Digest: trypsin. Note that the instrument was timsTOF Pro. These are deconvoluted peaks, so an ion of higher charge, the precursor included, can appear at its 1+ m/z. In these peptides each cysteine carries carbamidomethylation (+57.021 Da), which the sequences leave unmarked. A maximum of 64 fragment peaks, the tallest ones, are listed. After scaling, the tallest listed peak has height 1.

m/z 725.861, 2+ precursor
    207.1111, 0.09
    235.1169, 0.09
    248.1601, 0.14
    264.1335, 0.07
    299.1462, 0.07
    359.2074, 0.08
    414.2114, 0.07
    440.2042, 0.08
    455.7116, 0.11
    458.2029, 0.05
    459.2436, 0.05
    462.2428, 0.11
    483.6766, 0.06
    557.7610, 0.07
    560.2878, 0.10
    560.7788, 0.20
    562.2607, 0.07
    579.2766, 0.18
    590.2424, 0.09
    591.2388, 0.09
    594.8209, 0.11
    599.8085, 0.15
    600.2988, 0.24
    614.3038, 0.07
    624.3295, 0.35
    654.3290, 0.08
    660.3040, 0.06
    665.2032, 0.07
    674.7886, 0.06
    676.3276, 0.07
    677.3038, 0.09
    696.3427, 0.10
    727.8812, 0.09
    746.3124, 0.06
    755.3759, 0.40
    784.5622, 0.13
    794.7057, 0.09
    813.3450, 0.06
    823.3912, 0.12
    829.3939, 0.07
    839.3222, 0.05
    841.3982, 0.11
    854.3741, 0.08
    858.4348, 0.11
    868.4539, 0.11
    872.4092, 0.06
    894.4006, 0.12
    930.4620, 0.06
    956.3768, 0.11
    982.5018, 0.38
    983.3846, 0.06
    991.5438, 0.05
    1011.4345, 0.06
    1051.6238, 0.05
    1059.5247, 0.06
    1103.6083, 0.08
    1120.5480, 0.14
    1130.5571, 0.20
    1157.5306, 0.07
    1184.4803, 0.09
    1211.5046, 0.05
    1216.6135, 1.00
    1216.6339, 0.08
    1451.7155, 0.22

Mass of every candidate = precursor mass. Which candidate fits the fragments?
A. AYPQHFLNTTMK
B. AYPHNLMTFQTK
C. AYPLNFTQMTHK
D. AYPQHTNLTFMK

B, sequence AYPHNLMTFQTK. The b and y ion matches total 2 for A, 8 for B, 2 for C and 2 for D.

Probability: 99%
Ion assignments:
- a2, 207.1111
- int PH, 235.1169
- y2, 248.1601
- b8-H2O 2+, 455.7116
- int PHNL, 462.2428
- y9 2+, 560.2878
- y10-H2O 2+, 599.8085
- y10-NH3 2+, 600.2988
- y5, 624.3295
- b6, 696.3427
- y6, 755.3759
- y7, 868.4539
- y8, 982.5018
- y10, 1216.6135